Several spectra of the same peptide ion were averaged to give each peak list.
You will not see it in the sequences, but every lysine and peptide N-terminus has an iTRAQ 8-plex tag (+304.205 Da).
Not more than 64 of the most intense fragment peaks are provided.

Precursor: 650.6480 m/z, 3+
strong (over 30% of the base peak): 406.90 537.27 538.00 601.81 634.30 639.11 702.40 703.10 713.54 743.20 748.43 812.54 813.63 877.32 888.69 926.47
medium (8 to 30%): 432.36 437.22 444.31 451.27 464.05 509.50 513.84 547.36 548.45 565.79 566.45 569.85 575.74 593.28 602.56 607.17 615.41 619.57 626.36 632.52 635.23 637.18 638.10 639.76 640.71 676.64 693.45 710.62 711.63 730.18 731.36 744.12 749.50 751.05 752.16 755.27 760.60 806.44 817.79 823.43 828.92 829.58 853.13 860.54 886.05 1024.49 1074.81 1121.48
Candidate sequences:
1. GFGFVNFENSDDAAR | high, 99%
Mods: only the fixed ones; Molecular formula: C79[13C]7H124N23[15N]O28; Theoretical neutral mass: 1948.9222 Da; Intensity explained: 46%; Bond coverage: 12 of 14; Taxon: Arabidopsis thaliana; Order not fixed by the main ion series: G1-F2, D12-A13
Peak identities: y4 at 432.36 | b2 at 509.50 | b7^2+ at 537.27 | y5 at 547.36 | b3 at 566.45 | y10^2+ at 569.85 | b8^2+ at 601.81 | y11^2+ at 619.57 | y6 at 634.30 | y6 M+1 at 635.23 | b10^2+ at 702.40 | b4 at 713.54 | y7 at 748.43 | y7 M+1 at 749.50 | b5 at 812.54 | b5 M+1 at 813.63 | b13^2+ at 853.13 | y8 at 877.32 | b14^2+ at 888.69 | b6 at 926.47 | y9 at 1024.49

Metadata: Taxon: Arabidopsis thaliana. Dissociation method: CID. Fragments were measured at unit resolution, so match them within 0.5 m/z.